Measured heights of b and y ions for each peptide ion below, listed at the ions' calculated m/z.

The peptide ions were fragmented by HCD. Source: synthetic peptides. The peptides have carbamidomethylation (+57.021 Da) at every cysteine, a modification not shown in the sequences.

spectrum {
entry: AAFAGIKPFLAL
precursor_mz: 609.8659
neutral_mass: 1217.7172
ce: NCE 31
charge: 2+
mz | RA | Ion
132.102 | 63 | y1
143.081 | 18 | b2
203.139 | 100 | y2
290.150 | 97 | b3
316.223 | 6 | y3
361.187 | 20 | b4
418.208 | 32 | b5
452.258 | 2 | b9^2
508.800 | 3 | b10^2
531.293 | 32 | b6
538.829 | 2 | y10^2
560.344 | 55 | y5
659.388 | 4 | b7
688.439 | 36 | y6
801.523 | 13 | y7
858.545 | 87 | y8
903.509 | 29 | b9
929.582 | 66 | y9
1016.593 | 52 | b10
1076.650 | 14 | y10
1087.630 | 26 | b11
}

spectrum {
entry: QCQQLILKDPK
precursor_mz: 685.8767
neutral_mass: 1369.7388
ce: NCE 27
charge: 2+
mz | RA | Ion
147.113 | 4 | y1
244.166 | 100 | y2
289.096 | 5 | b2
359.193 | 5 | y3
417.155 | 3 | b3
487.287 | 3 | y4
545.214 | 2 | b4
600.372 | 7 | y5
621.847 | 3 | y10^2
658.298 | 3 | b5
713.456 | 5 | y6
771.382 | 3 | b6
826.540 | 3 | y7
884.466 | 1 | b7
954.598 | 2 | y8
1082.657 | 4 | y9
1127.588 | 33 | b9
}

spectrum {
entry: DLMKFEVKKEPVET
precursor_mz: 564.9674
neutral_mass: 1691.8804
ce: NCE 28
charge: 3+
mz | RA | Ion
120.066 | 100 | y1
229.118 | 48 | b2
249.108 | 16 | y2
360.159 | 8 | b3
415.735 | 4 | y7^2
445.229 | 8 | y4
465.269 | 36 | y8^2
560.315 | 8 | b9^2
603.324 | 8 | y10^2
624.836 | 16 | b10^2
635.322 | 8 | b5
667.372 | 16 | y11^2
673.363 | 24 | b11^2
702.367 | 8 | y6
722.897 | 68 | b12^2
732.892 | 52 | y12^2
764.365 | 20 | b6
787.418 | 64 | b13^2
863.433 | 4 | b7
}

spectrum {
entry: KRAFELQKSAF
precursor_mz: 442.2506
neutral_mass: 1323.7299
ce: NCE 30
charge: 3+
mz | RA | Ion
166.086 | 100 | y1
237.123 | 15 | y2
252.158 | 7 | b4^2
285.203 | 7 | b2
316.679 | 15 | b5^2
324.155 | 4 | y3
347.200 | 8 | y6^2
373.221 | 18 | b6^2
437.251 | 22 | b7^2
452.250 | 36 | y4
501.298 | 12 | b8^2
503.309 | 10 | b4
544.814 | 19 | b9^2
580.309 | 54 | y5
598.825 | 7 | y10^2
632.352 | 47 | b5
693.393 | 15 | y6
745.436 | 12 | b6
873.494 | 25 | b7
}